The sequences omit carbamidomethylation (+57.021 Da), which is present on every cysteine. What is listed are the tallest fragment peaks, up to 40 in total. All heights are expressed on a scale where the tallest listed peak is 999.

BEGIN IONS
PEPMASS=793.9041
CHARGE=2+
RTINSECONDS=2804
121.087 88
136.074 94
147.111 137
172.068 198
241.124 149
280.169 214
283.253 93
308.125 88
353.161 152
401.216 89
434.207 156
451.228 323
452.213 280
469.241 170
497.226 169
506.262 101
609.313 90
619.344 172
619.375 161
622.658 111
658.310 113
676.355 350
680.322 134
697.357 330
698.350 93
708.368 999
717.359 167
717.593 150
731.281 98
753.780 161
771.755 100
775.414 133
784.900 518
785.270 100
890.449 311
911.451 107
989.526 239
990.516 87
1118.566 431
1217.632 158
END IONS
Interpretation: GNPTVEVDVGLSNGTK
Confidence: 99%
Calculated mass: 1585.7948 Da | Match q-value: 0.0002 | Measured neutral mass: 1585.794 Da
Fragment matches: 147.111 = y1; 506.262 = y5; 619.344 = y6; 676.355 = y7; 890.449 = y9; 989.526 = y10; 1118.566 = y11; 1217.632 = y12; 609.313 = y12++; 708.368 = y14++; 469.241 = b5; 697.357 = b7; 911.451 = b9; 401.216 = y4-H2O; 451.228 = b5-H2O; 452.213 = b5-NH3; 680.322 = b7-NH3; 784.900 = precursor-H2O++

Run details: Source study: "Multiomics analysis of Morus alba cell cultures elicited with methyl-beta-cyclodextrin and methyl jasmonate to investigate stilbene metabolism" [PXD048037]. Sampled organism(s): Morus alba. Experimental condition: material: suspension culture cells; extract: total protein, phenol extraction, tryptic digest; time: 72 h. The protein sample was treated with trypsin for digestion. Note that the data were acquired on 6550 iFunnel Q-TOF LC/MS with CID fragmentation.